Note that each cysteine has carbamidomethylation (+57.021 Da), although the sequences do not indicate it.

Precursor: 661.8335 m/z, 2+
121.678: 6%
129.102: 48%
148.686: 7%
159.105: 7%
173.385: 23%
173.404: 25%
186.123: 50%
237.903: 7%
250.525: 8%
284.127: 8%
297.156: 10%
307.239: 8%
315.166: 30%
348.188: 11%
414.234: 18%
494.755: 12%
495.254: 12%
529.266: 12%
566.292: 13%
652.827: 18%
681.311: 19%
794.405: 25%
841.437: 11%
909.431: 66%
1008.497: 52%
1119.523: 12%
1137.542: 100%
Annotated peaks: [(348.188, "y3 +SNK"), (495.254, "y4 +F"), (566.292, "y5 +A"), (794.405, "y7 +LD"), (909.431, "y8 +D"), (1008.497, "y9 +V"), (1137.542, "y10 +Q[Deamidated]"), (186.123, "b2 +GK"), (315.166, "b3 +Q[Deamidated]"), (414.234, "b4 +V"), (529.266, "b5 +D"), (129.102, "y1-H2O"), (1119.523, "y10-H2O"), (297.156, "b3-H2O"), (652.827, "p-H2O++")]
Peptide candidates:
  GKQ[Deamidated]VDLDAFSNK: very high
Modifications: deamidation on Q3 | Formula: C57H91N15O21 | Mass error: +0.8 ppm | Bond coverage: 7 of 11 | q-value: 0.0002 | From protein: Uncharacterized protein (FEAC_18280, A0A0D8FTL5) | Taxon: Ferrimicrobium acidiphilum | Observed mass: 1321.652 Da

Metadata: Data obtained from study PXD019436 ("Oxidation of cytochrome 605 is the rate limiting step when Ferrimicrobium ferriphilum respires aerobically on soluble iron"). The sample was sourced from Ferrimicrobium acidiphilum DSM 19497. Conditions of this sample: run type: fraction series; strain: DSM 19497; material: cells; fraction: basic reverse phase fraction 05. Proteolysis was carried out with trypsin. Mass spectrometer: Orbitrap Fusion. Fragmentation method: HCD.